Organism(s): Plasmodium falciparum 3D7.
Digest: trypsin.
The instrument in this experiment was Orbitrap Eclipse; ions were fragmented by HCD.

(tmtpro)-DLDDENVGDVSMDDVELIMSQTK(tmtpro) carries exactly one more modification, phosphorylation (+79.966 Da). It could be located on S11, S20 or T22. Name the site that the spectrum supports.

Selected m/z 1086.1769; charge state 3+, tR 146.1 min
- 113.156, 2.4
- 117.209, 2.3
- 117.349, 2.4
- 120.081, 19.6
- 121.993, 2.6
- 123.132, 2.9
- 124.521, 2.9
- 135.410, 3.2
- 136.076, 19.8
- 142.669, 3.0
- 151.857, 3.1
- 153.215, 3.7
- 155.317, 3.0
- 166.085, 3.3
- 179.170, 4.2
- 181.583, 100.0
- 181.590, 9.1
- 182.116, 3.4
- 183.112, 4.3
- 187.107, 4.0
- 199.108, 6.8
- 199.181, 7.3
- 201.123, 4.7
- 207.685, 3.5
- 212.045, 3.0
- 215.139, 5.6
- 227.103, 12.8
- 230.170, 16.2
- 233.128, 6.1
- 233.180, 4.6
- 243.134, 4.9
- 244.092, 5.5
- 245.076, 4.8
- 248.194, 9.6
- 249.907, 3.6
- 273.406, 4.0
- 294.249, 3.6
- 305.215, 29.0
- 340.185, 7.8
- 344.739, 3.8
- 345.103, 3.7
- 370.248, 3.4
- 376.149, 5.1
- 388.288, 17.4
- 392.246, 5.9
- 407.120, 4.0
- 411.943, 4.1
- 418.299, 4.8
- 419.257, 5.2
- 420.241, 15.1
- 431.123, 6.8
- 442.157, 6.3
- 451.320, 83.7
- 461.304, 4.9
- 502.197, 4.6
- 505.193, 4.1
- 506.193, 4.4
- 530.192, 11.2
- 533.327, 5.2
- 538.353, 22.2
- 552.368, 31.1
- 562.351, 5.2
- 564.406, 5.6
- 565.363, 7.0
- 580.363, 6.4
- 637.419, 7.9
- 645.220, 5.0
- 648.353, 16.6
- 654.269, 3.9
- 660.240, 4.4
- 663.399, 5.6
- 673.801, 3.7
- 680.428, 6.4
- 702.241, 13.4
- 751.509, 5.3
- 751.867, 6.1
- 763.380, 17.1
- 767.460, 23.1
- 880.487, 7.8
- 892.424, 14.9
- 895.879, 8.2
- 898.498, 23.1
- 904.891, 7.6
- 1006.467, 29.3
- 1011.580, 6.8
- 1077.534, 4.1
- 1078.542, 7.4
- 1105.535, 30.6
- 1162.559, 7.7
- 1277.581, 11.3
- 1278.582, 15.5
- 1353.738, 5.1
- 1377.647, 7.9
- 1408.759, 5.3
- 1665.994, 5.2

The ion evidence from y4 at 767.460, y5 at 898.498 and y6 at 1011.580 matches a modified S11 and not a modification on S20. A modification at S11 accounts for y2 at 552.368, y4 at 767.460 and y5 at 898.498, whereas one at T22 does not. The modification is on S11: (tmtpro)-DLDDENVGDVS(ph)MDDVELIMSQTK(tmtpro).

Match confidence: 99%
Explained peaks: 305.22 -> whole tag | 392.25 -> a1 | 420.24 -> b1 | 451.32 -> y1 | 533.33 -> b2 | 552.37 -> y2 | 648.35 -> b3 | 663.40 -> y3-NH3 | 680.43 -> y3 | 763.38 -> b4 | 767.46 -> y4 | 880.49 -> y5-H2O | 892.42 -> b5 | 898.50 -> y5 | 1006.47 -> b6 | 1011.58 -> y6 | 1077.53 -> a7 | 1105.54 -> b7 | 1162.56 -> b8 | 1277.58 -> b9 | 1278.58 -> b9 iso1